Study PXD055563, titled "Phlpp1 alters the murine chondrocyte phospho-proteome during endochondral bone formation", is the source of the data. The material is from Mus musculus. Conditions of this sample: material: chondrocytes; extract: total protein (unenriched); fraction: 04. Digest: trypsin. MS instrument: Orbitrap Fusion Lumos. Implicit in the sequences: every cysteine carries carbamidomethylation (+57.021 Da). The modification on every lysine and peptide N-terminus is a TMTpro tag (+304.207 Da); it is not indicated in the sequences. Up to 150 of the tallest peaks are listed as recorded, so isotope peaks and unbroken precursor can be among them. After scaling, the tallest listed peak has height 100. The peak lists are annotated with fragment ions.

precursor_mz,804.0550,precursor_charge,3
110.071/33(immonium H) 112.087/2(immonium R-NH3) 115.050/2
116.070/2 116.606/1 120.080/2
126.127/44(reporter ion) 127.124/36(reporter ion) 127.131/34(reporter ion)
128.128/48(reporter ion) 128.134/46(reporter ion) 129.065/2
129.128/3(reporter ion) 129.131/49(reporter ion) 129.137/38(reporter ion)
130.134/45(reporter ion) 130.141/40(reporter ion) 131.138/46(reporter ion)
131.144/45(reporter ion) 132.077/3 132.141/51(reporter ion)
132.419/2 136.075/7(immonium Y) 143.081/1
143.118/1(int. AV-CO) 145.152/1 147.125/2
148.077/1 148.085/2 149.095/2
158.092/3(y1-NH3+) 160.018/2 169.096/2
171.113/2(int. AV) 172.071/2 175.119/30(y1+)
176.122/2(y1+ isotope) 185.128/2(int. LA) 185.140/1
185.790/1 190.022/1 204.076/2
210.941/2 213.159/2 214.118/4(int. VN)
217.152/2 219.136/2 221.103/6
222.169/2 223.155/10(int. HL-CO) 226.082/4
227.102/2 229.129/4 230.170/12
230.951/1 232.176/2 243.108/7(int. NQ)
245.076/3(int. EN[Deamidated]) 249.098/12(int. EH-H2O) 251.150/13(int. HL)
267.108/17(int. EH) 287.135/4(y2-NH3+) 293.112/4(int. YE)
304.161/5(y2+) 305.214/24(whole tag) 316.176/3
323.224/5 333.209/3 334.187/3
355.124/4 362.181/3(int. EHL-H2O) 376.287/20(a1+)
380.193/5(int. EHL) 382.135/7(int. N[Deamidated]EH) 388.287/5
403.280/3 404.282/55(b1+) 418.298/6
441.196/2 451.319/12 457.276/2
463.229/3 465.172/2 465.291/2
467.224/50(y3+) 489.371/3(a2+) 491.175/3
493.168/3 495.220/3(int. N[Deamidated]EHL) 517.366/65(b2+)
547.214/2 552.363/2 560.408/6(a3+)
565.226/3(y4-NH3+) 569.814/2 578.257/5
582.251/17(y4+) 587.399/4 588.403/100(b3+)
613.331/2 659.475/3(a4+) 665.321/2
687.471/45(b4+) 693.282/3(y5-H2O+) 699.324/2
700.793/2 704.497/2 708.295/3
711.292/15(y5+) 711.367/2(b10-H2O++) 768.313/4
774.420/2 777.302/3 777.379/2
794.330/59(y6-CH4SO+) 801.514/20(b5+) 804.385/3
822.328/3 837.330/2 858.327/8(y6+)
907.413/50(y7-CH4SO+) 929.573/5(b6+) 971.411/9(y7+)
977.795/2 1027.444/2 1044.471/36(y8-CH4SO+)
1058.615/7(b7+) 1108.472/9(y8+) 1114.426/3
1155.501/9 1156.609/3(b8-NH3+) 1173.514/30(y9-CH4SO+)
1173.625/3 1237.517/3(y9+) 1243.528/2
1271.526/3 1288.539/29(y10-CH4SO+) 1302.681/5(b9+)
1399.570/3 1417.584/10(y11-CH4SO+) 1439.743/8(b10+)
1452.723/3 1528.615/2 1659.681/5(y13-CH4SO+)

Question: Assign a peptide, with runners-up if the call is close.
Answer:
1. VLAVNQEN[Deamidated]EHLM[Oxidation]EDYER 99%